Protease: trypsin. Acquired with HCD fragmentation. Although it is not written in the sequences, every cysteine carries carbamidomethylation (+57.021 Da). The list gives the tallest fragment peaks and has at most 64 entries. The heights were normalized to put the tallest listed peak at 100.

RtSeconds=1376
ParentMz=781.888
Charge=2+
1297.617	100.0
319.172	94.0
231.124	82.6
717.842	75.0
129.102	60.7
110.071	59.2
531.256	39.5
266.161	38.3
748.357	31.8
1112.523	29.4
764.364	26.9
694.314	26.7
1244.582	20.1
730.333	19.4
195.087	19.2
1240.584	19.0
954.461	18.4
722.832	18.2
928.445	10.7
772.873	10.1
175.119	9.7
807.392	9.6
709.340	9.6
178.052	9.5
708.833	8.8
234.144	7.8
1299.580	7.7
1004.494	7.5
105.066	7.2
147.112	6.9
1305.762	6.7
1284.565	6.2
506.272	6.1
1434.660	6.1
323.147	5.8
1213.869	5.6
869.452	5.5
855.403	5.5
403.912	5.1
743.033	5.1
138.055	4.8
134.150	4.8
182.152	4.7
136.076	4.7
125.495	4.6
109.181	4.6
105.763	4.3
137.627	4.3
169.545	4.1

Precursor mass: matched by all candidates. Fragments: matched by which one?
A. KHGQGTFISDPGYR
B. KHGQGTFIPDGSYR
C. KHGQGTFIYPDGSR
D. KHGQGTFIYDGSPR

C, which is KHGQGTFIYPDGSR.

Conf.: 99%
Assignments:
175.119,y1
319.172,y3
531.256,y5
694.314,y6
807.392,y7
954.461,y8
1112.523,y10
1240.584,y11
1297.617,y12
1434.660,y13
717.842,y13++
266.161,b2
869.452,b8
1244.582,b11
708.833,y13-H2O++
709.340,y13-NH3++
772.873,precursor-H2O++
195.087,int. HG
323.147,int. HGQ
110.071,immonium H
136.076,immonium Y